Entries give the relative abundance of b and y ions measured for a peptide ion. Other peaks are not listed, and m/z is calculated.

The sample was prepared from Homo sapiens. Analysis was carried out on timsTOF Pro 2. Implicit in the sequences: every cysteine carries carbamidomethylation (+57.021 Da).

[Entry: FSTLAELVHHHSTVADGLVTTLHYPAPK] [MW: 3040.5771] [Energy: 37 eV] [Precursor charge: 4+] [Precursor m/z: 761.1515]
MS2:
"244.166","725" [y2]
"336.155","671" [b3]
"412.255","753" [y4]
"413.235","342" [y7(2+)]
"449.239","698" [b4]
"463.758","657" [y8(2+)]
"514.282","807" [y9(2+)]
"520.277","356" [b5]
"563.816","671" [y10(2+)]
"568.298","287" [b10(2+)]
"575.319","999" [y5]
"648.869","807" [y12(2+)]
"649.319","370" [b6]
"680.344","150" [b12(2+)]
"712.378","479" [y6]
"741.901","848" [y14(2+)]
"762.403","301" [b7]
"780.402","602" [b14(2+)]
"791.435","506" [y15(2+)]
"825.462","137" [y7]
"841.959","534" [y16(2+)]
"873.434","698" [b16(2+)]
"885.475","465" [y17(2+)]
"901.945","479" [b17(2+)]
"926.509","561" [y8]
"954.005","561" [y18(2+)]
"958.487","424" [b18(2+)]
"998.531","438" [b9]
"1027.557","301" [y9]
"1091.064","329" [y20(2+)]
"1126.625","452" [y10]

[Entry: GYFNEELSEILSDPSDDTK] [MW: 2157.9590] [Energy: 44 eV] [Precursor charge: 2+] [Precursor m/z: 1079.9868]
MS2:
"363.187","661" [y3]
"478.214","260" [y4]
"482.203","661" [b4]
"565.246","272" [y5]
"611.246","350" [b5]
"662.299","999" [y6]
"740.289","597" [b6]
"777.326","739" [y7]
"853.373","519" [b7]
"864.358","999" [y8]
"940.405","726" [b8]
"977.442","454" [y9]
"1069.447","130" [b9]
"1090.526","143" [y10]
"1182.531","156" [b10]
"1219.569","130" [y11]
"1306.601","156" [y12]

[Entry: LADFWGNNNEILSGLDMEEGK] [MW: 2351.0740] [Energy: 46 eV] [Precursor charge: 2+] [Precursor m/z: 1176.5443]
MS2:
"300.155","348" [b3]
"447.224","695" [b4]
"462.219","753" [y4]
"593.260","391" [y5]
"633.303","767" [b5]
"708.287","999" [y6]
"804.367","174" [b7]
"918.410","594" [b8]
"965.424","376" [y9]
"1274.580","666" [b11]

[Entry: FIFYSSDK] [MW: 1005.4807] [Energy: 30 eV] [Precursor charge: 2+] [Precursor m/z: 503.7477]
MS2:
"262.140","448" [y2]
"349.172","706" [y3]
"436.204","999" [y4]
"599.267","827" [y5]
"746.336","672" [y6]
"859.420","413" [y7]